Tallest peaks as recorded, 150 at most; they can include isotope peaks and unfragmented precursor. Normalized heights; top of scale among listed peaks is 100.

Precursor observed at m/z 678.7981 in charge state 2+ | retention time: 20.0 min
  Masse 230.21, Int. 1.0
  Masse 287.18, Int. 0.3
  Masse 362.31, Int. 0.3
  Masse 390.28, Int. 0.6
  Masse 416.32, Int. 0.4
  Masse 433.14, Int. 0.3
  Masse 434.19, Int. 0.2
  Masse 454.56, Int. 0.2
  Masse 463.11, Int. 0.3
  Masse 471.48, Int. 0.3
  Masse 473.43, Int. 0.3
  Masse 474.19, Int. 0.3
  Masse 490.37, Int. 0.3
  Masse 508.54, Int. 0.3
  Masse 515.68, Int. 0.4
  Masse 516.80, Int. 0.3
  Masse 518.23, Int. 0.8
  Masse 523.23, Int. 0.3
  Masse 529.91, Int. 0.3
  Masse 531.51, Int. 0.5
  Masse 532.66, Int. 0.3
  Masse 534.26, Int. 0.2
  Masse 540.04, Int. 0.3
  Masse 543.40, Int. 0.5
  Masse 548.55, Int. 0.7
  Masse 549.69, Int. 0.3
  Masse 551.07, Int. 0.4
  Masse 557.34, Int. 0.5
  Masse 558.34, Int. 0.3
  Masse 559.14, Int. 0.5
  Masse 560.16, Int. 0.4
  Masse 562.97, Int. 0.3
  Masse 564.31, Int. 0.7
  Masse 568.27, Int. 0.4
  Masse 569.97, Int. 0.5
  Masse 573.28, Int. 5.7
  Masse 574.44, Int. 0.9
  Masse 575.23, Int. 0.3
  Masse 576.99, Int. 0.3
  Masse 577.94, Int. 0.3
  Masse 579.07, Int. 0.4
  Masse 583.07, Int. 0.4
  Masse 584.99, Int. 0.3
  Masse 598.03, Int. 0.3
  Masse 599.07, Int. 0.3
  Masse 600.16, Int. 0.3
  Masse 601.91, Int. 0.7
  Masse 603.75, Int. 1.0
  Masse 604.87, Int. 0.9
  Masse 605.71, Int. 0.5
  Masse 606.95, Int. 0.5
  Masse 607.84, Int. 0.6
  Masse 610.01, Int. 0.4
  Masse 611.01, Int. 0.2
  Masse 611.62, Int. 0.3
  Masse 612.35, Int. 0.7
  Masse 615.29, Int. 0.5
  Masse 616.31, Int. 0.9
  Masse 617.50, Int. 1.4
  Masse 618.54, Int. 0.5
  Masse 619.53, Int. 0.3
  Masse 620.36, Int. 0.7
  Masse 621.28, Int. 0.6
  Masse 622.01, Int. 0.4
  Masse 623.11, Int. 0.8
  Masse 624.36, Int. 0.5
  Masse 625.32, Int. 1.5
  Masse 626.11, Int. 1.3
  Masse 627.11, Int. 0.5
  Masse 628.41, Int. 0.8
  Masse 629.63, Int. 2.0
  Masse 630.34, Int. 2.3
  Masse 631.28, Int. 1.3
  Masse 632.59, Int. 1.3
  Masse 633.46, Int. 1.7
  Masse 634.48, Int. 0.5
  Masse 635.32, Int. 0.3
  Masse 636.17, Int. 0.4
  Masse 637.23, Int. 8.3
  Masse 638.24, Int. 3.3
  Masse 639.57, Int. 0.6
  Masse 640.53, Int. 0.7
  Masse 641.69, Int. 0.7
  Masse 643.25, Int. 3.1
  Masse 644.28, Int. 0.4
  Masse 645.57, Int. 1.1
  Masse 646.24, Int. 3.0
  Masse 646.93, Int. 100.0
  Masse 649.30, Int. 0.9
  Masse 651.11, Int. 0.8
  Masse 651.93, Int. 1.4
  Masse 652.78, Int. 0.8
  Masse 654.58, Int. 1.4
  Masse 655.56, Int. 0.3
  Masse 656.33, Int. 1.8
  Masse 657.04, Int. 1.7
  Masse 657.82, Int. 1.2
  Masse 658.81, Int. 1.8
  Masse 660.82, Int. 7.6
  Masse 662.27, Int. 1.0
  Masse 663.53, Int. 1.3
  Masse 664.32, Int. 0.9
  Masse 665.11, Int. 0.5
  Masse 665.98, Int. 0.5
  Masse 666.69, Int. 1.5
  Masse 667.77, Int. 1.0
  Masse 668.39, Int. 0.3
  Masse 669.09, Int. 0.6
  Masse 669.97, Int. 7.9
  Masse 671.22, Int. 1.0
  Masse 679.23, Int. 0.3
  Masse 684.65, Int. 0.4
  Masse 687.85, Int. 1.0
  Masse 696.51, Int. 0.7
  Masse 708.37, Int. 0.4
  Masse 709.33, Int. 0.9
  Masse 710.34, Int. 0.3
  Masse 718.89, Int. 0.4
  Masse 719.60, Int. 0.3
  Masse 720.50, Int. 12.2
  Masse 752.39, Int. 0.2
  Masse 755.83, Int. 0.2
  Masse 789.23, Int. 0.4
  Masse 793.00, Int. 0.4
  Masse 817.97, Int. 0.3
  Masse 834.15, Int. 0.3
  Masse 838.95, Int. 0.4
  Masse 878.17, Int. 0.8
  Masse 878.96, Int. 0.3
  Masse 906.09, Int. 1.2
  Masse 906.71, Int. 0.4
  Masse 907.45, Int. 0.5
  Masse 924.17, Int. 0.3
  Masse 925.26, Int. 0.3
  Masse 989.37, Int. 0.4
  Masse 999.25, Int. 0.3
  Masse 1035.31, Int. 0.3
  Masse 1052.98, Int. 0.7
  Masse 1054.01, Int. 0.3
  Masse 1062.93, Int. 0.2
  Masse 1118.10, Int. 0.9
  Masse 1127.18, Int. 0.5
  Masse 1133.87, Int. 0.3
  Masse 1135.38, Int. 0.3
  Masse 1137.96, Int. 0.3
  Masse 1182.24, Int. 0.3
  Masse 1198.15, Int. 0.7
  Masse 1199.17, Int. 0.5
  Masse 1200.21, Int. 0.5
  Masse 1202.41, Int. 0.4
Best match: (tmt)-C(cam)QSDWM(ox)ER, 0.90
Modified residues: a TMT 6/10/11-plex tag on the N-terminus, carbamidomethylation on C1 and oxidation on M6 | Calculated mass: 1355.5801 Da | Precursor mass error: +1.1 ppm | Explained intensity: 13% | Bonds covered: 1 of 7 | Organism: Homo sapiens
Fragment matches:
  720.50 b4
  637.23 y4
  669.97 p-18(2+)
  638.24 y4 M+1

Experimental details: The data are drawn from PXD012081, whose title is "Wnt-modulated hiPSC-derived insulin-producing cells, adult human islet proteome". Source species: Homo sapiens. Proteins were cut into peptides with trypsin. Tandem mass spectra were obtained on Orbitrap Fusion by means of CID fragmentation. Fragment m/z values are accurate only to about 0.5.